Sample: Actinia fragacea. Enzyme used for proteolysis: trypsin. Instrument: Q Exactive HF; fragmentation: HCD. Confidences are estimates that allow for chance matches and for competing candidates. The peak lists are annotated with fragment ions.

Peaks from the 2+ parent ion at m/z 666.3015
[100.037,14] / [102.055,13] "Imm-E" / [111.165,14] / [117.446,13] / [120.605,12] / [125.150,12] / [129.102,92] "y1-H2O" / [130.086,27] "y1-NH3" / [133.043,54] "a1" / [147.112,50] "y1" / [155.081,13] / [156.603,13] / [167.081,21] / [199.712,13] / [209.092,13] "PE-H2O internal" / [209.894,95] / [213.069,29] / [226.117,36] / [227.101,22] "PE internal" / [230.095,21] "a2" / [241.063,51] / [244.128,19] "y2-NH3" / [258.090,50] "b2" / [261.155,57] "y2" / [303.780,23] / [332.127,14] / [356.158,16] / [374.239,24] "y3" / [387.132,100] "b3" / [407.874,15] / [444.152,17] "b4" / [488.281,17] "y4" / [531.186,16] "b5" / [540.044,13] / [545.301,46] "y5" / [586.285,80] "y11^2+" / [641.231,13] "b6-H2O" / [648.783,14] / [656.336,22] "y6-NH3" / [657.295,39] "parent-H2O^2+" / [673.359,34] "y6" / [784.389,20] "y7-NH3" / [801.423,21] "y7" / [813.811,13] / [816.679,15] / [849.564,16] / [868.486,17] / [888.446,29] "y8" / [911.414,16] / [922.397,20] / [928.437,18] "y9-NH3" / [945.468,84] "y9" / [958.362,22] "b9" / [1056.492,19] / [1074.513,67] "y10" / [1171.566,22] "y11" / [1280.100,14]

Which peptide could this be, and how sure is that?
C(+57.02)PEGSQQGNLNK
Confidence in the match: high
Runners-up: none

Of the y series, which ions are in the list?
y1, y2, y3, y4, y5, y6, y7, y8, y9, y10 and y11.

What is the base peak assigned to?
The peak at m/z 387.132 is assigned to b3, which represents the first 3 residues (CPE), charge 1+.

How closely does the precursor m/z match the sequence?
The error is -3.8 ppm, given a calculated m/z of 666.3041.